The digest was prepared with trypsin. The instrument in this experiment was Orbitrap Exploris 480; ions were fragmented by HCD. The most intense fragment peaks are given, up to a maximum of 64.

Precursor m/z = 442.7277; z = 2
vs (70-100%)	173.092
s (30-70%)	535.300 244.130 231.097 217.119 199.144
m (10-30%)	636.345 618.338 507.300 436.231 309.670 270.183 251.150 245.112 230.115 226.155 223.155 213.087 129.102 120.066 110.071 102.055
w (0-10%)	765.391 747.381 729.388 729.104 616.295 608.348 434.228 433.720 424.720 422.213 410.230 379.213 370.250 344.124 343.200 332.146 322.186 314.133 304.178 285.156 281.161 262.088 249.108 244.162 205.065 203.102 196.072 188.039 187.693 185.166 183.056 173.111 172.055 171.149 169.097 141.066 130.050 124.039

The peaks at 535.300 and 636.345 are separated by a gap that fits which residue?
The gap equals 101.045 and corresponds to threonine (T), which has a residue mass of 101.048.

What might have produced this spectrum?
1) HIAGGVTET: 99%

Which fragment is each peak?
y1-H2O+ = 102.055 | imm(H) = 110.071 | y1+ = 120.066 | a2+ = 223.155 | y2-H2O+ = 231.097 | y2+ = 249.108 | b2+ = 251.150 | AGGV internal = 285.156 | b3-H2O+ = 304.178 | b7-H2O++ = 309.670 | b3+ = 322.186 | y3-H2O+ = 332.146 | b4+ = 379.213 | precursor-H2O++ = 433.720 | b5+ = 436.231 | b6+ = 535.300 | y7-H2O+ = 616.295 | b7-H2O+ = 618.338 | b7+ = 636.345 | b8+ = 765.391

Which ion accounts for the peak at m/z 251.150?
Assignment for m/z 251.150: b2+, i.e. the first 2 residues (HI), charge 1+.

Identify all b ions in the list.
b2, b3, b4, b5, b6, b7 and b8.